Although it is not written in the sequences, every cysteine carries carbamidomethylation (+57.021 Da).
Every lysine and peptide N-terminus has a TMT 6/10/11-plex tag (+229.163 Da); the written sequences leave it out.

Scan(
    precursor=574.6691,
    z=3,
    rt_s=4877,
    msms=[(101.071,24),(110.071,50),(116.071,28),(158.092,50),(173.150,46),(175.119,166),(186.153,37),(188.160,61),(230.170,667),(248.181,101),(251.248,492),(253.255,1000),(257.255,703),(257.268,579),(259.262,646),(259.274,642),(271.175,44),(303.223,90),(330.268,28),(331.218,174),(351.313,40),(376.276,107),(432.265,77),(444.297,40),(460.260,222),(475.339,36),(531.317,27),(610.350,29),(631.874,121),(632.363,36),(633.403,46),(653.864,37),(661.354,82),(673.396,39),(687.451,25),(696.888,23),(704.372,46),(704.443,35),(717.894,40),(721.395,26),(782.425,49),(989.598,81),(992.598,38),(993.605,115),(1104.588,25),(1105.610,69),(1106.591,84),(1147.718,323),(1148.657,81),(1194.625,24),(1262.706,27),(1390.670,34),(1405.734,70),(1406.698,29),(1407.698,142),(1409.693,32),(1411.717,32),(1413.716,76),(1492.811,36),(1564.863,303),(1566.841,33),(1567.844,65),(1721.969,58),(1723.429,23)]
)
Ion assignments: 175.119 = y1; 661.354 = y6; 631.874 = y9++; 331.218 = b1; 460.260 = b2; 704.372 = b4; 531.317 = b5++; 1148.657 = b6; 610.350 = b7++; 653.864 = b8++; 717.894 = b9++; 158.092 = y1-NH3; 271.175 = y2-NH3; 303.223 = a1; 432.265 = a2; 1721.969 = precursor; 101.071 = immonium Q
Shortlist:
- TEPFKSASQIR | 90%
Molecular formula: C71[13C]8H130N18[15N]2O22; Calculated mass: 1720.9878 Da; Mass error: -1.3 ppm

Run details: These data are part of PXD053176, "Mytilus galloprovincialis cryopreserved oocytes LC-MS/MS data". Organism(s): Mytilus galloprovincialis. Recorded for this sample: material: oocytes; multiplexed conditions: seawater control, DMSO 1.5 M, ethylene glycol 1.5 M, each cryoprotectant with flash freezing or monitored slow freezing; fraction: 7. Proteins were cut into peptides with trypsin. The experiment used LTQ Orbitrap Elite as its mass spectrometer.